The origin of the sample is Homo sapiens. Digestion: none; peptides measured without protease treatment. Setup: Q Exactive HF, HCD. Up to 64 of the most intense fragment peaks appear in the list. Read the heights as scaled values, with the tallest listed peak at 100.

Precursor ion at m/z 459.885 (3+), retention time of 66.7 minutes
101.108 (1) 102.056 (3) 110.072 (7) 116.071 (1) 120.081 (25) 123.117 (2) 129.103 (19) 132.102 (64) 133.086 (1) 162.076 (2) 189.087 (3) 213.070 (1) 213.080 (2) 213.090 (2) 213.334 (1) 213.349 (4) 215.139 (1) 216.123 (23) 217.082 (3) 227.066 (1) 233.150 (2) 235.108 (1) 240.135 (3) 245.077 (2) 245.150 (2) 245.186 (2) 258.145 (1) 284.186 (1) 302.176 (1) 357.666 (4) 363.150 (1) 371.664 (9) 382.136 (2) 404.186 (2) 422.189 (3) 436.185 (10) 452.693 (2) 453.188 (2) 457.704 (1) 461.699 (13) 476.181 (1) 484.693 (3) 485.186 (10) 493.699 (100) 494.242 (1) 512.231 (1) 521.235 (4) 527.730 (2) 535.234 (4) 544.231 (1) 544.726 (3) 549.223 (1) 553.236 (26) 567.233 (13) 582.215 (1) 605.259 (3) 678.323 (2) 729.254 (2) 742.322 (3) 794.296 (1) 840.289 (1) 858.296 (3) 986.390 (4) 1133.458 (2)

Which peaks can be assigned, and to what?
101.108,a1
102.056,imm E
110.072,imm H
120.081,imm F
132.102,y1
217.082,int. ED-CO
227.066,int. ED-H2O
240.135,b2-H2O
245.077,int. ED
245.186,y2
258.145,b2
363.150,b6-NH3 2+
371.664,b6 2+
382.136,int. HED
436.185,b7 2+
484.693,b8-H2O 2+
485.186,b8-NH3 2+
493.699,b8 2+
567.233,b9 2+
605.259,b5
678.323,b6-CH4SO
742.322,b6
986.390,b8
1133.458,b9

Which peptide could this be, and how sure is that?
KEM[Oxidation]AEHEDFLL, probability 0.99